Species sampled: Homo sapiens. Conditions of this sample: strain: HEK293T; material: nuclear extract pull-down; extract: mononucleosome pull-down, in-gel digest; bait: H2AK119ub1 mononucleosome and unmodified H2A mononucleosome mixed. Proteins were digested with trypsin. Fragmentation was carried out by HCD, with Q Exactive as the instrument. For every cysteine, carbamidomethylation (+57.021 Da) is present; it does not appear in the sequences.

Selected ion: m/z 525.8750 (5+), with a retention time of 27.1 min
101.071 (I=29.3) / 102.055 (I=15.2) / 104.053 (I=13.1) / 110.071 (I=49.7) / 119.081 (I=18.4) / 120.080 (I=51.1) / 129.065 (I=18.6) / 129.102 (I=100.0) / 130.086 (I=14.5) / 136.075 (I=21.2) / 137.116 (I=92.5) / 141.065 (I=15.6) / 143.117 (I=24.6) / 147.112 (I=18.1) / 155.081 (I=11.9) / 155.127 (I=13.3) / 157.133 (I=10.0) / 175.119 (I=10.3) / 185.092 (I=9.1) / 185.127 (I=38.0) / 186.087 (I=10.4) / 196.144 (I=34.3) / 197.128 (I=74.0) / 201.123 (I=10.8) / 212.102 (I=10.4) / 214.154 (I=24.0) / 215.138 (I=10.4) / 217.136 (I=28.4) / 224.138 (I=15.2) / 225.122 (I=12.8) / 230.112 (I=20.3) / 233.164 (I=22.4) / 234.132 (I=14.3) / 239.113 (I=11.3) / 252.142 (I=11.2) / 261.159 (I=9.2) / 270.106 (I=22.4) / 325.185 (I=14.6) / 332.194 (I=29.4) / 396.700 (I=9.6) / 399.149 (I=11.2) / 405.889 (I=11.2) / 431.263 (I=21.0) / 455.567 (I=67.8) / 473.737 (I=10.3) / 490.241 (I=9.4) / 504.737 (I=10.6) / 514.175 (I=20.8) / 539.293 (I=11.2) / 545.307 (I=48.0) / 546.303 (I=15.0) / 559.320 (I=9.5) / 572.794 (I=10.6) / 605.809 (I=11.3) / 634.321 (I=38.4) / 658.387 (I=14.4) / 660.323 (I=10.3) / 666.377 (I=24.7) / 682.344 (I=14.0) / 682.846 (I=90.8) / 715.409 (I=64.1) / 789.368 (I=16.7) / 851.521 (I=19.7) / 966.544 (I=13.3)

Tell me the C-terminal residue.
Arginine, i.e. R.

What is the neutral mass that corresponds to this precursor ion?
Neutral mass: 2624.339 Da; formula: (m/z − 1.00728) × 5.

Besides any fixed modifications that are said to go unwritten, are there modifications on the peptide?
Yes, the following: a heavy SILAC label on K10, a heavy SILAC label on K17 and a heavy SILAC label on R23.

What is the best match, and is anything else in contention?
QLTQTTHTDK[Label:13C(6)15N(2)]VPGDEDK[Label:13C(6)15N(2)]GINVFR[Label:13C(6)15N(4)] (almost certain, 99%)

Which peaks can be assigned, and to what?
101.071  a1
102.055  imm E
110.071  imm H
120.080  imm F
155.081  internal PG
185.127  y1
197.128  internal VP
212.102  internal TQ-H2O
214.154  a2
215.138  internal LT
224.138  b2-H2O
225.122  b2-NH3
230.112  internal TQ
239.113  internal TH
252.142  internal DK[Label:13C(6)15N(2)]
270.106  internal PGD
325.185  b3-H2O
332.194  y2
396.700  b7-H2O++
399.149  internal PGDE
431.263  y3
455.567  y12+++
504.737  b9-H2O++
514.175  internal PGDED
539.293  y9-H2O++
545.307  y4
572.794  b10-H2O++
605.809  y10++
634.321  y11++
658.387  y5
682.846  y12++
715.409  y6
851.521  y7
966.544  y8

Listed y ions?
y1, y2, y3, y4, y5, y6, y7, y8, y10, y11 and y12.

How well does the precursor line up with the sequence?
The error is -0.7 ppm relative to the theoretical m/z of 525.8754.

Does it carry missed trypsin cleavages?
Missed sites: 0.

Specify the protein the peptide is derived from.
Proliferation marker protein Ki-67 (MKI67, P46013), residues 2139 to 2161.